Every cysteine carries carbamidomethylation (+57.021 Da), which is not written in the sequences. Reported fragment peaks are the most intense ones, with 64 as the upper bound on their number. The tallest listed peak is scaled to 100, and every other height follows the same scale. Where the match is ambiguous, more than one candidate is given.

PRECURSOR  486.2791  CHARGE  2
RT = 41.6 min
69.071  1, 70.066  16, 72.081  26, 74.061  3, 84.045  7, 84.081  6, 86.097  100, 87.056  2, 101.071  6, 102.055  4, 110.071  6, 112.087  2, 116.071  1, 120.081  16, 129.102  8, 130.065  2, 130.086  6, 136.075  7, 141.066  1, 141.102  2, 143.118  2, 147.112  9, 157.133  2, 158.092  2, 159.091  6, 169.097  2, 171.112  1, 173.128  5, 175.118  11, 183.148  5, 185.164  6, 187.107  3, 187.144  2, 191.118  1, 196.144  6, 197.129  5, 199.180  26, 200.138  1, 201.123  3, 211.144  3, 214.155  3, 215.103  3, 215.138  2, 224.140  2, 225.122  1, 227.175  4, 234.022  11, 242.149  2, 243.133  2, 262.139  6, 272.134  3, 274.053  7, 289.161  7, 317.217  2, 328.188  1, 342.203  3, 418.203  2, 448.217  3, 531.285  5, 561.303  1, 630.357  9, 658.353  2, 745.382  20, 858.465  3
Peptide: LIDVLENR (prob. 99%)
Chemical formula: C42H74N12O14; Calculated monoisotopic mass: 970.5447 Da; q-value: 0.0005; Species: Mus musculus; Observed mass: 970.544 Da
Peak identities: y1 175.118; y2 289.161; y3 418.203; y4 531.285; y5 630.357; y6 745.382; y7 858.465; b2 227.175; b3 342.203; y1-NH3 158.092; y2-NH3 272.134; a2 199.180; int(DV-CO) 187.107; int(DV) 215.103; int(LE-CO) 215.138; int(LE-H2O) 225.122; int(LE) 243.133; int(IDV) 328.188; Imm-V 72.081; Imm-E-H2O 84.045; Imm-L/I 86.097; Imm-N 87.056; Imm-E 102.055; Imm-R-NH3 112.087

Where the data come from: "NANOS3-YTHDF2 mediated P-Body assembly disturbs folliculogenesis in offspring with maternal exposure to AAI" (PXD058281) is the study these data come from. Sampled organism(s): Mus musculus. Sample details: extract: DDX6 immunoprecipitation. The proteins had been digested by trypsin. The instrument in this experiment was Q Exactive HF; ions were fragmented by HCD.